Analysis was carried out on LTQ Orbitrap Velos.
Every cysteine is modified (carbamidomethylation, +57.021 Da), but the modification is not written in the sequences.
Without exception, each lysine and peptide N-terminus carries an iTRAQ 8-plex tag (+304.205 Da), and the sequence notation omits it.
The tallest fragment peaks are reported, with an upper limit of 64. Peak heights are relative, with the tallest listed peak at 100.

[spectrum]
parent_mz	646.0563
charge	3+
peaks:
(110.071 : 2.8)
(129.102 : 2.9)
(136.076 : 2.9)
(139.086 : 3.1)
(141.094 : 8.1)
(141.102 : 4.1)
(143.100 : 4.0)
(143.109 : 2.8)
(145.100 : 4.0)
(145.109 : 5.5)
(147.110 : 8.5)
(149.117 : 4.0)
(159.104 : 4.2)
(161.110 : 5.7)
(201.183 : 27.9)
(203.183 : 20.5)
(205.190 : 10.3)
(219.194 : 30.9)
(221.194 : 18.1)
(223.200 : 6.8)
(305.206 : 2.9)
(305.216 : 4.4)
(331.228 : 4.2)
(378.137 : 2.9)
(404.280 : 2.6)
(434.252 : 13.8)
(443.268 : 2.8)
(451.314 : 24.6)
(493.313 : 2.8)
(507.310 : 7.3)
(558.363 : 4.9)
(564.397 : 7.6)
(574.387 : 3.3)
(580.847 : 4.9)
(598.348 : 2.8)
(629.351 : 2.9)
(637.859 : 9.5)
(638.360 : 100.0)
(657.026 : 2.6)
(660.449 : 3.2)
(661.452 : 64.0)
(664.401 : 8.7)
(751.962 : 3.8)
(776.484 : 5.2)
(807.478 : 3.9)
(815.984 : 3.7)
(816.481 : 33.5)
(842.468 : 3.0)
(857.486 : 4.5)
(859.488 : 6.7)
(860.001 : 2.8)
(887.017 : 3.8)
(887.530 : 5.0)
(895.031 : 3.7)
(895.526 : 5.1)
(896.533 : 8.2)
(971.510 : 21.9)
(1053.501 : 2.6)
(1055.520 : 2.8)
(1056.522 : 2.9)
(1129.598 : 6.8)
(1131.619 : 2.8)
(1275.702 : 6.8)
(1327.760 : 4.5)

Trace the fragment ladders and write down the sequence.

Precursor at m/z 646.0563 and 3+, hence neutral mass 1935.147 Da.

y series from the C-terminal end, starting value H2O + H+ (19.018):
y1 451.314: +432.296 = K(+304.21)
y2 564.397: +113.083 = L/I
y3 661.452: +97.055 = P
y4 776.484: +115.032 = D
Interval from the last y ion to the full peptide (MH+): 1159.67 = an unassigned stretch

b ions: N-terminus first, starting mass one proton (1.007):
b1 434.252: +433.245 = E with the terminal +304.21
b? 1275.702: +841.450 = an unassigned stretch
Step from the last b ion to MH+ less water: 642.44 = an unassigned stretch

Between the cleavages of b 434.252 and y 776.484, by the precursor mass: 726.43 = an unassigned stretch

So far the sequence reads E(726.43 Da)DPLK, with masses in place of the unread parts. I and L are not distinguished.

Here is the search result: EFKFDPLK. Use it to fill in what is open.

- FK(+304.21)F: calculated 726.437, observed 726.43
The peptide's calculated mass is 1935.160 Da.

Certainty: 99%
Fragment assignments: 305.21 is whole tag, 331.23 is y3^2+, 434.25 is b1, 451.31 is y1, 507.31 is b3^2+, 564.40 is y2, 580.85 is b4^2+, 629.35 is b5-18^2+, 638.36 is b5^2+, 661.45 is y3, 751.96 is y7^2+, 776.48 is y4, 842.47 is int. FKFD, 1275.70 is b5